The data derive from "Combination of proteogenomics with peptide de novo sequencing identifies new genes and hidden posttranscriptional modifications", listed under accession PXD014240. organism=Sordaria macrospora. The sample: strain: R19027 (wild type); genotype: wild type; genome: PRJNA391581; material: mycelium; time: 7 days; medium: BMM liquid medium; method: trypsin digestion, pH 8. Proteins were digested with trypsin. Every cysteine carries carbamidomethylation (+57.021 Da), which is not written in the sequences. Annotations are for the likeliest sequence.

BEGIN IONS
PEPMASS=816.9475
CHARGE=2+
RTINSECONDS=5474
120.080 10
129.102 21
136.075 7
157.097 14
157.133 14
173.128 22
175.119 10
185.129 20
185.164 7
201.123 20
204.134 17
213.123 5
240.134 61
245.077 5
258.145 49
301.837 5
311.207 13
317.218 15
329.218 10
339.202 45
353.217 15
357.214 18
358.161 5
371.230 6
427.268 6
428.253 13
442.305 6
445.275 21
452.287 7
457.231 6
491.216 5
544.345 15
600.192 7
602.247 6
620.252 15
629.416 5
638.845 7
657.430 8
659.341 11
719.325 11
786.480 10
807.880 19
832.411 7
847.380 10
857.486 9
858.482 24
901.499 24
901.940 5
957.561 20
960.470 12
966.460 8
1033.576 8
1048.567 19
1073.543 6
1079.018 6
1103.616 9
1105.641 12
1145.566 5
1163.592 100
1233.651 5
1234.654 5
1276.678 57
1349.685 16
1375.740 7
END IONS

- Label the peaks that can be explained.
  [(204.134, "y2"), (317.218, "y3"), (445.275, "y4"), (544.345, "y5"), (657.430, "y6"), (901.499, "y8"), (1048.567, "y9"), (1163.592, "y10"), (1276.678, "y11"), (638.845, "y11++"), (1375.740, "y12"), (157.097, "b2"), (258.145, "b3"), (357.214, "b4"), (427.268, "y4-H2O"), (428.253, "y4-NH3"), (240.134, "b3-H2O"), (339.202, "b4-H2O"), (452.287, "b5-H2O"), (129.102, "a2"), (329.218, "a4"), (173.128, "VT-CO internal"), (201.123, "VT internal"), (245.077, "DE internal"), (358.161, "DEL internal"), (457.231, "DELV internal"), (491.216, "LN[Deamidated]FD internal"), (120.080, "imm F")]

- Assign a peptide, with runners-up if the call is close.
  1. GVTVLN[Deamidated]FDELVQLGK: 0.99

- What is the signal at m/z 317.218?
  The ion y3 gives the peak at m/z 317.218; it corresponds to the last 3 residues (LGK), charge 1+.

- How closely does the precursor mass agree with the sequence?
  theoretical_mz=816.9458; error=+2.1 ppm.

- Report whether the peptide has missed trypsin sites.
  Count: 0.